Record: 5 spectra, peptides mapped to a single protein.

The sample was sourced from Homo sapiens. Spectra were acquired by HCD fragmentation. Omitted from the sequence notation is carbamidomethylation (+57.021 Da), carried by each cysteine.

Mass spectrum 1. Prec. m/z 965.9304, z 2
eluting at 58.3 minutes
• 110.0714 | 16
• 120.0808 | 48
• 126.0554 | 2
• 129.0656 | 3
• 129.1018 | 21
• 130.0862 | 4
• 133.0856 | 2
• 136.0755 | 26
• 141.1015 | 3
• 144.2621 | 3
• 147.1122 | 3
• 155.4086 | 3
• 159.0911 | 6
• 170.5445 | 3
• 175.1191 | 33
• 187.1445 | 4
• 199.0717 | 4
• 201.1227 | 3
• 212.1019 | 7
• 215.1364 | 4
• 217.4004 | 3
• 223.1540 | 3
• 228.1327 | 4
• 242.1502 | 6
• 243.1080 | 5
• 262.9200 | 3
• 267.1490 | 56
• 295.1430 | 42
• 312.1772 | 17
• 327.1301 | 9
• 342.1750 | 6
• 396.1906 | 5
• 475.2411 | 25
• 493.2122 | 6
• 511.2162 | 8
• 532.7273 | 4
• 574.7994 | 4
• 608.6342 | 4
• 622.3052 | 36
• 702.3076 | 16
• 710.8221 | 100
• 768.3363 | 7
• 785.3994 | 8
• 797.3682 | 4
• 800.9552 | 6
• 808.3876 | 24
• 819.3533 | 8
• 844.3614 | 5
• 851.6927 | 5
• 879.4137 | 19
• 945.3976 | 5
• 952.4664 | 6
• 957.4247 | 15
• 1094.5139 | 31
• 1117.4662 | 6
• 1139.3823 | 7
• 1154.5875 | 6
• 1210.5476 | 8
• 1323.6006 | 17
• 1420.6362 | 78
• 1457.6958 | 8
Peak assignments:
| m/z | ion |
|---|---|
| 110.07 | imm H |
| 120.08 | imm F |
| 136.08 | imm Y |
| 159.09 | imm W |
| 175.12 | y(1)+ |
| 212.10 | internal PN |
| 267.15 | a(2)+ |
| 295.14 | b(2)+ |
| 312.18 | y(2)+ |
| 327.13 | internal DPN |
| 396.19 | b(3)+ |
| 475.24 | y(3)+ |
| 493.21 | b(4)-H2O+ |
| 511.22 | b(4)+ |
| 622.31 | y(4)+ |
| 702.31 | y(11)-NH3++ |
| 710.82 | y(11)++ |
| 768.34 | y(12)++ |
| 808.39 | y(5)+ |
| 1094.51 | y(8)+ |
| 1420.64 | y(11)+ |
Peptide: FFTDPNDQSAWFYHR
How sure: confident, 99%
Alternative assignments: none in contention

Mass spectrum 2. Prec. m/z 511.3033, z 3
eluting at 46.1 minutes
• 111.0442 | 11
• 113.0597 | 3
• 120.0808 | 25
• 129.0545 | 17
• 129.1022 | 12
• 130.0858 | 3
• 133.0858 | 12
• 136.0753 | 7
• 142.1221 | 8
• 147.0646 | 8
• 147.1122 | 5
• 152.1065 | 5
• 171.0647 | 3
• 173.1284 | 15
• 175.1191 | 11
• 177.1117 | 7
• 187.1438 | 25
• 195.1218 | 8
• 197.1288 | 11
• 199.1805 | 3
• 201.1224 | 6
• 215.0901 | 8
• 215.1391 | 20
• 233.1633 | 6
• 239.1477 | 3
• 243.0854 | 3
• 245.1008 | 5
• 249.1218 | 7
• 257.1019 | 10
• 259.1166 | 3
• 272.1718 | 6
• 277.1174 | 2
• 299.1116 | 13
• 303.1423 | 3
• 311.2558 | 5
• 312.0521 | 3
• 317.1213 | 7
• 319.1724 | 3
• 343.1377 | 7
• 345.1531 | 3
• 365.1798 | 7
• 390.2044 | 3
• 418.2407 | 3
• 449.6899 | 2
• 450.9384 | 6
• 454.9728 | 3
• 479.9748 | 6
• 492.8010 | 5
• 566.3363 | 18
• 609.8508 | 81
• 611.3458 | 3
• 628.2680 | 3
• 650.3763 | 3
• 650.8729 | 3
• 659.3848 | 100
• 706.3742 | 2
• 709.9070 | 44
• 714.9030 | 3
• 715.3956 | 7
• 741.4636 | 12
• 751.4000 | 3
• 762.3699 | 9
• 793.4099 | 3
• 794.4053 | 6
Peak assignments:
| m/z | ion |
|---|---|
| 120.08 | imm F |
| 173.13 | internal TV-CO |
| 175.12 | y(1)+ |
| 187.14 | a(2)+ |
| 197.13 | b(2)-H2O+ |
| 201.12 | internal TV |
| 215.14 | b(2)+ |
| 319.17 | y(3)+ |
| 418.24 | y(4)+ |
| 492.80 | y(9)++ |
| 566.34 | y(10)++ |
| 609.85 | y(11)++ |
| 650.38 | y(12)-H2O++ |
| 650.87 | y(12)-NH3++ |
| 659.38 | y(12)++ |
| 709.91 | y(13)++ |
| 741.46 | y(7)+ |
Peptide: LTVSFSRPLLVGSR
How sure: confident, 99%
Alternative assignments: none in contention

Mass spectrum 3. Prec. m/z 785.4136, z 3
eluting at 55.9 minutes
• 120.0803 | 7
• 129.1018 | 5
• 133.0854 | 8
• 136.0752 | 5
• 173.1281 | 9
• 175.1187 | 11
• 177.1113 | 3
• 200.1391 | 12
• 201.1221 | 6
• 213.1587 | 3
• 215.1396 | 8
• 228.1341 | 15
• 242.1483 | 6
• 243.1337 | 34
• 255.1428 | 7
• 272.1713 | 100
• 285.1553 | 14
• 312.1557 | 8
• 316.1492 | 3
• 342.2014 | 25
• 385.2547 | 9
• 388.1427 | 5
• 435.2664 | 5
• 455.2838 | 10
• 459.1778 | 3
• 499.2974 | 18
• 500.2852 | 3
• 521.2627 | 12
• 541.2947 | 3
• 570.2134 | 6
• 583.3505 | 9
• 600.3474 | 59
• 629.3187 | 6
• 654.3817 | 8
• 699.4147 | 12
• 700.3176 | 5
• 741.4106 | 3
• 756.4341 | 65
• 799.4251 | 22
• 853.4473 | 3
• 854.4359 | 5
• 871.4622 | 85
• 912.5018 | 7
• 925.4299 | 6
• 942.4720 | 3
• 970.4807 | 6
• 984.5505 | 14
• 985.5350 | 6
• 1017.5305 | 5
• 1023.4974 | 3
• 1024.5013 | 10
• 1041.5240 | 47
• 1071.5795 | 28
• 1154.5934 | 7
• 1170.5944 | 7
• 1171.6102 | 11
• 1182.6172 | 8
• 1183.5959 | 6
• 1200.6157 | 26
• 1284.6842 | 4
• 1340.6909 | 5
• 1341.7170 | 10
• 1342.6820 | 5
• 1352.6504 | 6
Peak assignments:
| m/z | ion |
|---|---|
| 173.13 | internal SL-CO |
| 175.12 | y(1)+ |
| 200.14 | internal NL-CO |
| 201.12 | internal SL |
| 213.16 | internal VL |
| 215.14 | a(2)+ |
| 228.13 | internal NL |
| 242.15 | internal LQ |
| 243.13 | b(2)+ |
| 255.14 | y(2)-NH3+ |
| 272.17 | y(2)+ |
| 316.15 | internal SLD |
| 342.20 | b(3)+ |
| 385.25 | y(3)+ |
| 388.14 | internal ASDN |
| 455.28 | b(4)+ |
| 499.30 | y(4)+ |
| 583.35 | b(5)+ |
| 600.35 | y(5)+ |
| 654.38 | b(6)+ |
| 699.41 | y(6)+ |
| 741.41 | b(7)+ |
| 756.43 | y(7)+ |
| 853.45 | y(8)-H2O+ |
| 854.44 | y(8)-NH3+ |
| 871.46 | y(8)+ |
| 970.48 | b(9)+ |
| 984.55 | y(9)+ |
| 1024.50 | b(10)-NH3+ |
| 1041.52 | b(10)+ |
| 1071.58 | y(10)+ |
| 1154.59 | b(11)+ |
| 1182.62 | y(11)-H2O+ |
| 1183.60 | y(11)-NH3+ |
| 1200.62 | y(11)+ |
Peptide: LEVLQASDNAIESLDGVTNLPR
How sure: confident, 99%
Alternative assignments: none in contention

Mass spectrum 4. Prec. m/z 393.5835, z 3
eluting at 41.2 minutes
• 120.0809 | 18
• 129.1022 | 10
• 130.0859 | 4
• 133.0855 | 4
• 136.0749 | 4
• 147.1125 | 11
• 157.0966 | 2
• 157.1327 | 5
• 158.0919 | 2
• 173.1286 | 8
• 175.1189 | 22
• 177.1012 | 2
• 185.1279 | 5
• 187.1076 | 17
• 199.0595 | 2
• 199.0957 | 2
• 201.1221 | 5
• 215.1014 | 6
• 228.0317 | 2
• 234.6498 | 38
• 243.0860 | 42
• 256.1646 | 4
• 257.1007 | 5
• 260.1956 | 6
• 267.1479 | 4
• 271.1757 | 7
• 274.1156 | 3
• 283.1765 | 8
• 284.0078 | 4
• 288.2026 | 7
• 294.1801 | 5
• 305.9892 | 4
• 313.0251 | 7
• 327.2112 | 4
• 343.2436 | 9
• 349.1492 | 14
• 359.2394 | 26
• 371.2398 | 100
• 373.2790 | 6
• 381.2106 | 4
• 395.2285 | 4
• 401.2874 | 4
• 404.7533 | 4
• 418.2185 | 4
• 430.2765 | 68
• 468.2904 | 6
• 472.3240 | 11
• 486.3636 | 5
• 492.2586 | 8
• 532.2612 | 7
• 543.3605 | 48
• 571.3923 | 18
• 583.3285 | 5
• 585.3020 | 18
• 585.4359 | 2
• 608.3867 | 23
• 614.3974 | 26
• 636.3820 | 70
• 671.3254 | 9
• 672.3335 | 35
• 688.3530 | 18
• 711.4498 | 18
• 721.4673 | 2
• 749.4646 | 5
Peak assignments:
| m/z | ion |
|---|---|
| 157.13 | internal AL-CO |
| 158.09 | y(1)-NH3+ |
| 175.12 | y(1)+ |
| 185.13 | internal AL |
| 234.65 | b(4)++ |
| 256.16 | internal ALA |
| 271.18 | y(2)-NH3+ |
| 283.18 | b(5)++ |
| 288.20 | y(2)+ |
| 343.24 | a(3)+ |
| 359.24 | y(3)+ |
| 371.24 | b(3)+ |
| 404.75 | y(8)++ |
| 430.28 | y(4)+ |
| 468.29 | b(4)+ |
| 543.36 | y(5)+ |
| 608.39 | a(6)+ |
| 614.40 | y(6)+ |
| 636.38 | b(6)+ |
| 711.45 | y(7)+ |
| 721.47 | a(7)+ |
| 749.46 | b(7)+ |
Peptide: RTLPPALAALR
How sure: confident, 99%
Alternative assignments: none in contention

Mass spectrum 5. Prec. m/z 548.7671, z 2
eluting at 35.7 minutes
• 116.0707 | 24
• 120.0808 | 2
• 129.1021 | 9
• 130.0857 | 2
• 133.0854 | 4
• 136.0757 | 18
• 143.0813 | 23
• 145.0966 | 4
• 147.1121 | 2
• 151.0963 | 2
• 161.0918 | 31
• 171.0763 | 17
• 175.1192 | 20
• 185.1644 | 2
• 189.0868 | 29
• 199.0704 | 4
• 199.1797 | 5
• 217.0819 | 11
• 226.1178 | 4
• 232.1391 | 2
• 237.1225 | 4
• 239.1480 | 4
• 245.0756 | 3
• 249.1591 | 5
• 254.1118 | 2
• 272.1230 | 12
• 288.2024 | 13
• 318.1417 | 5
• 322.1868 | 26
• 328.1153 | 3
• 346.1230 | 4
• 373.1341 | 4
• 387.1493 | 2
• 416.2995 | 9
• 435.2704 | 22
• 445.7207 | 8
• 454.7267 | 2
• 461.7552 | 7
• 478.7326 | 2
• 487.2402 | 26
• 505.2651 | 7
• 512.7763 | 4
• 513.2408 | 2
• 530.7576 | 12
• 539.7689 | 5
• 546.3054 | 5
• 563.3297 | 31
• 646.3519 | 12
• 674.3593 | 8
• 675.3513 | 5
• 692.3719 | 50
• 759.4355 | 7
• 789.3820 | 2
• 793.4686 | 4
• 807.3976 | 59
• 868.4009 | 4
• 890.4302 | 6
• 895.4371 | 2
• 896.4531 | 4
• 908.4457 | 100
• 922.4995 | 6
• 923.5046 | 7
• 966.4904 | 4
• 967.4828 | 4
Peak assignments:
| m/z | ion |
|---|---|
| 120.08 | imm F |
| 161.09 | a(2)+ |
| 171.08 | b(2)-H2O+ |
| 175.12 | y(1)+ |
| 189.09 | b(2)+ |
| 199.07 | internal TD-H2O |
| 217.08 | internal TD |
| 245.08 | internal DE |
| 272.12 | b(3)-H2O+ |
| 322.19 | y(2)+ |
| 328.12 | internal TDE-H2O |
| 346.12 | internal TDE |
| 373.13 | internal DEQ |
| 387.15 | b(4)-H2O+ |
| 435.27 | y(3)+ |
| 445.72 | y(7)-H2O++ |
| 454.73 | y(7)++ |
| 546.31 | y(4)-NH3+ |
| 563.33 | y(4)+ |
| 674.36 | y(5)-H2O+ |
| 675.35 | y(5)-NH3+ |
| 692.37 | y(5)+ |
| 789.38 | y(6)-H2O+ |
| 807.40 | y(6)+ |
| 890.43 | y(7)-H2O+ |
| 908.45 | y(7)+ |
Peptide: STTDEQLFR
How sure: confident, 99%
Alternative assignments: none in contention

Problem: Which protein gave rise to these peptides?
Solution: Geranylgeranyl transferase type-2 subunit alpha (RABGGTA, Q92696).

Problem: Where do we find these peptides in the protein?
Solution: FFTDPNDQSAWFYHR (219-233), LTVSFSRPLLVGSR (257-270), STTDEQLFR (345-353), RTLPPALAALR (476-486), LEVLQASDNAIESLDGVTNLPR (488-509).

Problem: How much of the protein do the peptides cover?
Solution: The peptides include 71 of the 567 residues of the protein (13%).